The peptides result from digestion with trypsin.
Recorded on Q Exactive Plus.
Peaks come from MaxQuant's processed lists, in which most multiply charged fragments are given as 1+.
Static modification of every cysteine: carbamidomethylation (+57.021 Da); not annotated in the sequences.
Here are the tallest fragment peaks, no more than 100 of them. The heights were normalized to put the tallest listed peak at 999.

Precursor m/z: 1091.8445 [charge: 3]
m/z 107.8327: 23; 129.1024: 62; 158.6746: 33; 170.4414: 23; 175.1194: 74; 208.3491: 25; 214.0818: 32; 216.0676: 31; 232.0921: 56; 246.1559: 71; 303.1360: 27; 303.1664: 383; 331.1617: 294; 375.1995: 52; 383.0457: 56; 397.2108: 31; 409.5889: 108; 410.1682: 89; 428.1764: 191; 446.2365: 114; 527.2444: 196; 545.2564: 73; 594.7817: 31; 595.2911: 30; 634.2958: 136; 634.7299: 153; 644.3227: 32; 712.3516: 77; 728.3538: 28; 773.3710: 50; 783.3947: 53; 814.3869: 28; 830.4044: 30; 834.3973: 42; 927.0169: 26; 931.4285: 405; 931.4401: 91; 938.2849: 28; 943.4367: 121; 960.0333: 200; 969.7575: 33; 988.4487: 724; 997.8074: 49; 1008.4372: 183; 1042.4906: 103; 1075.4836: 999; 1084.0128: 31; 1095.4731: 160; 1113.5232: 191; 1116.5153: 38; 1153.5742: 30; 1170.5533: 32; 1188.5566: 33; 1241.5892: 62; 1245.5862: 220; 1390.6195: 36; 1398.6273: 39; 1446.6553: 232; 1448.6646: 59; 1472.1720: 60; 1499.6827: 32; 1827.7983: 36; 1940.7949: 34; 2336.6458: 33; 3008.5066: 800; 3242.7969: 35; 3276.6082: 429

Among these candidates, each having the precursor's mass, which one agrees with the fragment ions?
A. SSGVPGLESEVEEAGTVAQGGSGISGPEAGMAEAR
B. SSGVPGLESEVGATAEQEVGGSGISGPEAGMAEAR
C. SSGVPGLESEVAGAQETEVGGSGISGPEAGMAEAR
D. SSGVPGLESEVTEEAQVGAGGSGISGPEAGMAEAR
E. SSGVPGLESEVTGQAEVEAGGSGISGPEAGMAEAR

C

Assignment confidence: 0.99
Matched peaks: 175.1194 y1, 246.1559 y2, 375.1995 y3, 446.2365 y4, 634.2958 y6, 931.4285 y9, 988.4487 y10, 1075.4836 y11, 1188.5566 y12, 594.7817 y12++, 1245.5862 y13, 1446.6553 y16, 773.3710 y17++, 1116.5153 y24++, 1472.1720 y31++, 232.0921 b3, 331.1617 b4, 814.3869 b9, 943.4367 b10, 1042.4906 b11, 1113.5232 b12, 1170.5533 b13, 1241.5892 b14, 1008.4372 y21-NH3++, 214.0818 b3-H2O, 303.1664 a4